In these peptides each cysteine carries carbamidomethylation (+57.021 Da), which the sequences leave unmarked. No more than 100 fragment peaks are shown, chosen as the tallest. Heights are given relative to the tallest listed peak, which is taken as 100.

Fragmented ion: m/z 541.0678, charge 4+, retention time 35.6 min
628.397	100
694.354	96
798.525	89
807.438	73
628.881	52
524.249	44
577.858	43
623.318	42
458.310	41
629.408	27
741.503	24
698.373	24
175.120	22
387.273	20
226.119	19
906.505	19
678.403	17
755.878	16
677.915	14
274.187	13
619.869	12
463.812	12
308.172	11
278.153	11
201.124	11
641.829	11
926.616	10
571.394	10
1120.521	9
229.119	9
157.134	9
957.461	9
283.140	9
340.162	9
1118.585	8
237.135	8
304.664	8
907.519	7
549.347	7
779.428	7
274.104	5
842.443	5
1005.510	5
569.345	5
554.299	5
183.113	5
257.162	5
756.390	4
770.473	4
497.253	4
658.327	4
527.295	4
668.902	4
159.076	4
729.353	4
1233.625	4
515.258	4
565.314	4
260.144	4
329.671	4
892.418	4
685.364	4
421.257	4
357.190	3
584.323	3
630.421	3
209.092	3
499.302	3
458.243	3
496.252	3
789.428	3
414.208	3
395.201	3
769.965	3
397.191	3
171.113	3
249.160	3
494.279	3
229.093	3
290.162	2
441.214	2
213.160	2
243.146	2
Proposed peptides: {"[+42.0106]-SSGIHVALVTGGNKGIGLAIVR": "99%"}
Mods: acetylation on the N-terminus | Molecular formula: C95H165N29O28 | Precursor error: +1.9 ppm | Matched intensity: 59% | Backbone bonds with an ion: 16 of 21 | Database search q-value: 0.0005 | Protein: Carbonyl reductase [NADPH] 1 (CBR1, P16152) | Organism: Homo sapiens
Peak labels:
internal-TG: 159.076
internal-GI: 171.113
y1+: 175.120
internal-VT-H2O: 183.113
internal-VT: 201.124
internal-LV: 213.160
internal-GGN: 229.093
internal-HV: 237.135
internal-NK: 243.146
y2-NH3+: 257.162
b3+: 274.104
y2+: 274.187
internal-GIH: 308.172
internal-GGNK: 357.190
y3+: 387.273
internal-IHVA: 421.257
y4+: 458.310
y9++: 463.812
a5+: 496.252
b5+: 524.249
y11++: 549.347
y12-NH3++: 569.345
y5+: 571.394
y12++: 577.858
y13-NH3++: 619.869
b6+: 623.318
y14++: 677.915
b7+: 694.354
y7+: 741.503
b8-H2O+: 789.428
y8+: 798.525
b8+: 807.438
b9+: 906.505
y9+: 926.616

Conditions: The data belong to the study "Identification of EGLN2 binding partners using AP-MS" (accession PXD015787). The material is from Homo sapiens. Sample conditions: material: cell lysate GST pull-down; extract: GST affinity purification, tryptic peptides. The proteins had been digested by trypsin. Instrument: Q Exactive (fragmentation by HCD).